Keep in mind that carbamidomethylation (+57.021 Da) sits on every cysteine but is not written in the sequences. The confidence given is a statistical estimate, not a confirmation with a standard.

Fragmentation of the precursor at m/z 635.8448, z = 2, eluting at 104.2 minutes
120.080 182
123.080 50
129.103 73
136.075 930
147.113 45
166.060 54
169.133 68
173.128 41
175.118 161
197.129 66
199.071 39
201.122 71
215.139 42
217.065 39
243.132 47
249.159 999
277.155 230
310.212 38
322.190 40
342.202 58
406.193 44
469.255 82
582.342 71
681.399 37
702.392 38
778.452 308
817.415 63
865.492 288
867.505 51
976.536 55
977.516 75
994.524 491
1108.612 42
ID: YIESPVLFFR
Certainty: 99%
Calculated monoisotopic mass: 1269.6758 Da
Error: -0.6 ppm
From protein: Tubulin tyrosine ligase like 12 (Ttll12, D4A1Q9)
Location: 496-505
Protein's organism: Rattus norvegicus
Order not shown by the fragments: Y1-I2
Identified fragments: 249.16 a2, 136.08 imm Y, 994.52 y8, 778.45 y6, 865.49 y7, 277.16 b2, 120.08 imm F, 175.12 y1, 469.26 y3, 977.52 y8-NH3, 582.34 y4, 169.13 int. PV-CO, 197.13 int. PV, 976.54 y8-H2O, 243.13 int. IE, 406.19 b3, 215.14 int. IE-CO, 322.19 y2, 310.21 int. PVL, 681.40 y5

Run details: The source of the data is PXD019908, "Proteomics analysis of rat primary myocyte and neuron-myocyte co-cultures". Sample: Rattus norvegicus. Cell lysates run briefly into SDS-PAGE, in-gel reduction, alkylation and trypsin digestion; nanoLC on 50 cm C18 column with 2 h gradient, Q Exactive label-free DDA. Recorded for this sample: material: neonatal cardiomyocyte and sympathetic neuron co-culture cells; treatment: co-culture with sympathetic stellate neurons. The digest was prepared with trypsin. Run on Q Exactive.